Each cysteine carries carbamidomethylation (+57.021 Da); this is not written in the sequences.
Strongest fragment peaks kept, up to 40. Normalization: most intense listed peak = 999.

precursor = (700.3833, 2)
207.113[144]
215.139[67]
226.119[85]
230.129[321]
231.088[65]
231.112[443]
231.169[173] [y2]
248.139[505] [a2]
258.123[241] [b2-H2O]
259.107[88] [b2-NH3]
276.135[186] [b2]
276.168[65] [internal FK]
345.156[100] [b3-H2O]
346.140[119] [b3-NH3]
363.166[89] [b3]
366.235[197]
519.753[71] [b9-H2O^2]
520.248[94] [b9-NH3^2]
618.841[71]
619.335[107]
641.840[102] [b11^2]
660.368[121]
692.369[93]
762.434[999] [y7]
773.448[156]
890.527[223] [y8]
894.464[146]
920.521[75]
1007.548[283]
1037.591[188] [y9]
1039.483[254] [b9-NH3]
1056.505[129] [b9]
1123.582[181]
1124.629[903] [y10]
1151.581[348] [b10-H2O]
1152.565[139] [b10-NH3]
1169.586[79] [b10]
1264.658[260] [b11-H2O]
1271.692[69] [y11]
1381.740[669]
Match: QFSFKPLADLLV with a sodium ion in place of a proton (+21.982 Da) (unlocalised) - probable, 90%

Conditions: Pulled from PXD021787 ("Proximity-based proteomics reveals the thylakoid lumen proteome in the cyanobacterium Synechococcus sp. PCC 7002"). The study's record names Synechococcus sp. and Picosynechococcus sp. PCC 7002. Sample details: strain: PCC 7002; material: cells; medium: A+ medium, 37 °C, continuous light; treatment: biotin-phenol 2.5 mM 30 min then H2O2 10 mM 1 min (APEX2 labelling); extract: streptavidin enrichment of biotinylated proteins, on-bead trypsin digest. Digest: trypsin. Mass spectrometer: Q Exactive HF-X. The software merged each recognised isotope cluster into one peak at charge 1.